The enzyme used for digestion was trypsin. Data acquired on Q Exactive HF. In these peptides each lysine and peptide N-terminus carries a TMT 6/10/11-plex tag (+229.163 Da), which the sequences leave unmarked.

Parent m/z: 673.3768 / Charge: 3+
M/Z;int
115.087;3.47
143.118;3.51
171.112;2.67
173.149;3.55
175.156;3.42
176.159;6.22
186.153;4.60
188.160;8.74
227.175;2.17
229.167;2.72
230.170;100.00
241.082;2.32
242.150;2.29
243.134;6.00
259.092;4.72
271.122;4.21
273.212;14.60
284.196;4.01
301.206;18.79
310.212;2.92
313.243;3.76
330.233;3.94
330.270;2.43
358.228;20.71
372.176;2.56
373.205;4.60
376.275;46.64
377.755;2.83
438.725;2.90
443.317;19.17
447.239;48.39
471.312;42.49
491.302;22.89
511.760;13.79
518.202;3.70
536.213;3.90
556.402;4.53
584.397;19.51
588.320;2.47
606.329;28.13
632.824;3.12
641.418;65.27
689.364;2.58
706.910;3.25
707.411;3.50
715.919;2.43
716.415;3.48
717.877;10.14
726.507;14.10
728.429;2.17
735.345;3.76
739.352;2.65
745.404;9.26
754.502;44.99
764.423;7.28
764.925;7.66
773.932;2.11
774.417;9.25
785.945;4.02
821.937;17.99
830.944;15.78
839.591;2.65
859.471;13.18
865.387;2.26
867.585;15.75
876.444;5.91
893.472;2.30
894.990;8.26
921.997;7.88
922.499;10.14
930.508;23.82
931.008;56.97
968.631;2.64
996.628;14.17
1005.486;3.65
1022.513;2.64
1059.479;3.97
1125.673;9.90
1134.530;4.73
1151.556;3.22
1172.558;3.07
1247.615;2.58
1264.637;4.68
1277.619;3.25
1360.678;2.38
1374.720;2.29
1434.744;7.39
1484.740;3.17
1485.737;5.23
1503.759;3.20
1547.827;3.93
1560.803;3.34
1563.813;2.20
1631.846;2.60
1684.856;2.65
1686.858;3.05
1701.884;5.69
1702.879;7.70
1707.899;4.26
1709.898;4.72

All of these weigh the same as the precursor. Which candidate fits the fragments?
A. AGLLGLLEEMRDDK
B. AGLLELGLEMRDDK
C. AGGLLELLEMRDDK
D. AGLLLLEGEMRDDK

The answer is A. Matching b and y ions: 28 for A, 21 for B, 17 for C and 21 for D.

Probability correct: 0.99
Peak identities: int GL-CO (143.118), int GL (171.112), int LL (227.175), intact tag (230.170), int EE-H2O (241.082), int LE (243.134), int EE (259.092), a1+ (273.212), int GLL (284.196), b1+ (301.206), a2+ (330.233), b2+ (358.228), int LEE (372.176), y4-NH3++ (373.205), y1+ (376.275), y5-NH3++ (438.725), a3+ (443.317), y5++ (447.239), b3+ (471.312), y2+ (491.302), y6++ (511.760), int MRDD (518.202), a4+ (556.402), b4+ (584.397), y3-H2O+ (588.320), y3+ (606.329), y8++ (632.824), b5+ (641.418), y9++ (689.364), b11++ (706.910), b11++ M+1 (707.411), y10++ (717.877), a6+ (726.507), y4-NH3+ (745.404), b6+ (754.502), b12++ (764.423), b12++ M+1 (764.925), y11++ (774.417), b13++ (821.937), a7+ (839.591), y13++ (859.471), b7+ (867.585), y5-NH3+ (876.444), y5+ (893.472), a8+ (968.631), b8+ (996.628), y6-NH3+ (1005.486), y6+ (1022.513), b9+ (1125.673), y7-NH3+ (1134.530), y7+ (1151.556), y8-NH3+ (1247.615), y8+ (1264.637), y10+ (1434.744), y11+ (1547.827)